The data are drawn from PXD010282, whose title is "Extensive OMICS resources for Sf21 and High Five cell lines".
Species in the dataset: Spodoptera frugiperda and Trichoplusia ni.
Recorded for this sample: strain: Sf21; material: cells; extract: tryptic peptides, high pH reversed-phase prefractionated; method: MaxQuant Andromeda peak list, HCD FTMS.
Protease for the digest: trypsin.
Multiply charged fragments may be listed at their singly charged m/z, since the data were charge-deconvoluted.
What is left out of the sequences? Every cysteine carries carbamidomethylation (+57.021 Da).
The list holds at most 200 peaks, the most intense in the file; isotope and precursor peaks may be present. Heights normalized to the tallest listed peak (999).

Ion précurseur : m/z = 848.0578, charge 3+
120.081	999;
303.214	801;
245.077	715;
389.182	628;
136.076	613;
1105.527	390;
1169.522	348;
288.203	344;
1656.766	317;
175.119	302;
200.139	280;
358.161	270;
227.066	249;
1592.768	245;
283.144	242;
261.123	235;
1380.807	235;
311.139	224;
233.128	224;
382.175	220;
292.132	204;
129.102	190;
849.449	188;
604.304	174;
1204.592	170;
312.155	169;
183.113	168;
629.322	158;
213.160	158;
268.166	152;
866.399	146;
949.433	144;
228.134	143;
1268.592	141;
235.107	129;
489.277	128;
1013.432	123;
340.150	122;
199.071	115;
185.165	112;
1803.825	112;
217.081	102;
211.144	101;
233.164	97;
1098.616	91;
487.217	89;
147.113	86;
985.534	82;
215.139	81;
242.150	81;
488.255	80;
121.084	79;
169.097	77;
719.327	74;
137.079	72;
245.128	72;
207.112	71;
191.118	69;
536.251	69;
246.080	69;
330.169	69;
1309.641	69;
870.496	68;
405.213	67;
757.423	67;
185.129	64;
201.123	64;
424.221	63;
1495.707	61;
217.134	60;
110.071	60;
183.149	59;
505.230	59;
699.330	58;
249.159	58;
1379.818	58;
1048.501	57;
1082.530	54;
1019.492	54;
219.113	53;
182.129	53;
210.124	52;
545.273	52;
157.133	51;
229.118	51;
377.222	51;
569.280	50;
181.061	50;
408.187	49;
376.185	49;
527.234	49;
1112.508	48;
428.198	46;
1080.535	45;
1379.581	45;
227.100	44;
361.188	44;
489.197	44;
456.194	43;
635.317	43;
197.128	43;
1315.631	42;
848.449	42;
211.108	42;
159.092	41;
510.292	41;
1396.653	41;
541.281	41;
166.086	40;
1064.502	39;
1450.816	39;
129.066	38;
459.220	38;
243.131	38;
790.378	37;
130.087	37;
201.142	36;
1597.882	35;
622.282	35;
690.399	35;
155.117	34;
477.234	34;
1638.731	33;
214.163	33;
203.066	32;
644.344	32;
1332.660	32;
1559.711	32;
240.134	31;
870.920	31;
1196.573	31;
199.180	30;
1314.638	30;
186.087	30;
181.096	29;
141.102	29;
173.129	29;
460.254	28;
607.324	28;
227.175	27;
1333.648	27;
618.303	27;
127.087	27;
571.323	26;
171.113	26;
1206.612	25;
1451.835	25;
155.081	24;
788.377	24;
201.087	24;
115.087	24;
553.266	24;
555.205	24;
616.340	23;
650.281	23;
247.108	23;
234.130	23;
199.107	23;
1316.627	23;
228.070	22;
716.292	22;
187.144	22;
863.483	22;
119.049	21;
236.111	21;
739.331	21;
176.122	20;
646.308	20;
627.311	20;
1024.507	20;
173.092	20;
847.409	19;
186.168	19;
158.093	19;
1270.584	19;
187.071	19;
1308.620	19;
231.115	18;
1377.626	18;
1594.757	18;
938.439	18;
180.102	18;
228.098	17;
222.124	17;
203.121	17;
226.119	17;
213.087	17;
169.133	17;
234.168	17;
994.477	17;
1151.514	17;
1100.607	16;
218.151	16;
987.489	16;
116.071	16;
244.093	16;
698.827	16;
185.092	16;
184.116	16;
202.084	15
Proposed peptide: EDIFYAFPYQVGVM[+15.9949]FDDADKR
Reliability: 0.99
Other possibilities: n/a
Mass error: -0.3 ppm
Backbone bonds with an ion: 17 of 20
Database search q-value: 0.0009
Fragment assignments: y1 175.119, y2 303.214, y4 489.277, y5 604.304, y6 719.327, y7 866.399, y8 1013.432, y9 1112.508, y10 1169.522, y11 1268.592, y12 1396.653, y12^2+ 698.827, y13 1559.711, y14 1656.766, y15 1803.825, b2 245.077, b3 358.161, b4 505.230, b6 739.331, y1-NH3 158.093, y8-CH4SO 949.433, y9-CH4SO 1048.501, y10-CH4SO 1105.527, y10-H2O 1151.514, y11-CH4SO 1204.592, y12-CH4SO 1332.660, y13-CH4SO 1495.707, y14-CH4SO 1592.768, b2-H2O 227.066, b3-H2O 340.150, b4-H2O 487.217, b5-H2O 650.281, a2 217.081, a3 330.169, a4 477.234, int DA 187.071, int AF-CO 191.118, int QV-CO 200.139, int DI-CO 201.123, int YA-CO 207.112, int FP-CO 217.134, int AF 219.113, int QV 228.134, int DI 229.118, int PY-CO 233.128, int YA 235.107, int FP 245.128, int VM[+15.9949] 247.108, int PY 261.123, int FY-CO 283.144, int FY 311.139, int DIF 376.185, int FYA 382.175, int PYQ 389.182, int IFY 424.221, int FPYQ 536.251, int PYQVG 545.273, int PYQVGV 644.344, immonium F 120.081, immonium Y 136.076, immonium F 13C 121.084, immonium Y 13C 137.079, y1 13C 176.122, int QV-CO 13C 201.142, b2-H2O 13C 228.070, int PY-CO 13C 234.130, int YA 13C 236.111, b2 13C 246.080